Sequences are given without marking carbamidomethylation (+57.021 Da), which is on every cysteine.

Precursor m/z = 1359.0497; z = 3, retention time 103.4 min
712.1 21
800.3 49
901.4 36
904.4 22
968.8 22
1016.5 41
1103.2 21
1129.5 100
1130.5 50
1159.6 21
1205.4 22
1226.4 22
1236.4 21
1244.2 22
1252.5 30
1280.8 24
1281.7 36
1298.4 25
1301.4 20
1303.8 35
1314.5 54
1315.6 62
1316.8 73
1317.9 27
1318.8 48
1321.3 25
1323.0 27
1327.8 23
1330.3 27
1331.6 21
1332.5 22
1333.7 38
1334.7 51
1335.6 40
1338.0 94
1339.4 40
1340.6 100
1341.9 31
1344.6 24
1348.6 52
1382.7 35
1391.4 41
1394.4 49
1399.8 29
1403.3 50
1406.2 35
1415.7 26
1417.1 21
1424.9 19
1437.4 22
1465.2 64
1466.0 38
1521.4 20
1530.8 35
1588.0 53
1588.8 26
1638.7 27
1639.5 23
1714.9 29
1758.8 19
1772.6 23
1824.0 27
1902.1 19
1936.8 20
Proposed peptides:
1) LNAFGNAFLNRFVCAQLPNAVLESISVIDTPGILSGEK (fairly confident)
Modifications: only the fixed ones; Calculated monoisotopic mass: 4074.1248 Da; Mass error: +0.6 ppm; Share of listed intensity explained: 30%; Bonds covered: 10 of 37; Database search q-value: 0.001
Ions assigned:
800.3 → y_8
901.4 → y_9
968.8 → b_17^2+
1016.5 → y_10
1129.5 → y_11
1130.5 → y_11 isotope
1159.6 → b_21^2+
1226.4 → y_24^2+
1280.8 → b_23^2+
1315.6 → y_13
1321.3 → y_37^3+
1348.6 → b_12-NH3
1415.7 → b_26-NH3^2+ or b_26-H2O^2+
1521.4 → b_28-H2O^2+
1530.8 → b_28^2+
1588.0 → b_29^2+
1638.7 → b_30^2+
1936.8 → b_17

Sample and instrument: The digest was prepared with trypsin. Fragmentation | CID. Fragment tolerance: 0.5 m/z.